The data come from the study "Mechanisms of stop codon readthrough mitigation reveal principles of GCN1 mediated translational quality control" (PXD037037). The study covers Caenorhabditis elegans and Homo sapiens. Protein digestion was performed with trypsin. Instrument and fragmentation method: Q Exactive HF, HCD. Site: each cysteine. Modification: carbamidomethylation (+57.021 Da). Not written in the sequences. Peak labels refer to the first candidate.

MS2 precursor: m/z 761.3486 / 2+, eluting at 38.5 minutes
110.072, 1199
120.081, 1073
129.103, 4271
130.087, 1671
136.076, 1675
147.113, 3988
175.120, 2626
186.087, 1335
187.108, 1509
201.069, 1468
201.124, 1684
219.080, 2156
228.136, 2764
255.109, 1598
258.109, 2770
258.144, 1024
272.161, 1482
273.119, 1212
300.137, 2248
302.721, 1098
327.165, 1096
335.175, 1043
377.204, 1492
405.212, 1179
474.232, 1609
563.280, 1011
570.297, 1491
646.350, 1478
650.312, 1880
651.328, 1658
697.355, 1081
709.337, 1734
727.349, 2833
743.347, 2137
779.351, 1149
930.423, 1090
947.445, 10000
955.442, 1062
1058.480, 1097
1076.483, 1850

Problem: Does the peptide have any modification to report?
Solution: Nope.

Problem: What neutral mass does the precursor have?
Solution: Using (m/z − 1.00728) × 2, the mass is 1520.683 Da.

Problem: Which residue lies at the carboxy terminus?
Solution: That is lysine (K).

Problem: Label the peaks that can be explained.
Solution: 147.113 (y1+ +K), 405.212 (y4+ +NGS), 563.280 (y6+ +SA), 650.312 (y7+ +S), 779.351 (y8+ +E), 947.445 (y10+ +PA), 474.232 (y10++), 1076.483 (y11+ +E), 219.080 (b2+ +MS), 743.347 (b7+), 129.103 (y1-H2O+), 130.087 (y1-NH3+), 930.423 (y10-NH3+), 1058.480 (y11-H2O+), 201.069 (b2-H2O+), 300.137 (b3-H2O+), 186.087 (internal AN), 187.108 (internal SV), 228.136 (internal VQ), 255.109 (internal SAN-H2O), 258.109 (internal QE), 273.119 (internal SAN)

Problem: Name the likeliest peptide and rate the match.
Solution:
1. MSVQEPAESSANGSK: almost certain

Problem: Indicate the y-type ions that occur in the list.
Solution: y1, y4, y6, y7, y8, y10 and y11.

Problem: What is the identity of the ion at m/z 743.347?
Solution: m/z 743.347 is b7+: the first 7 residues (MSVQEPA), charge 1+.

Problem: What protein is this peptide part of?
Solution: RRM domain-containing protein (CELE_H05C05.1, H2L0A8, Caenorhabditis elegans), residues 70 to 84.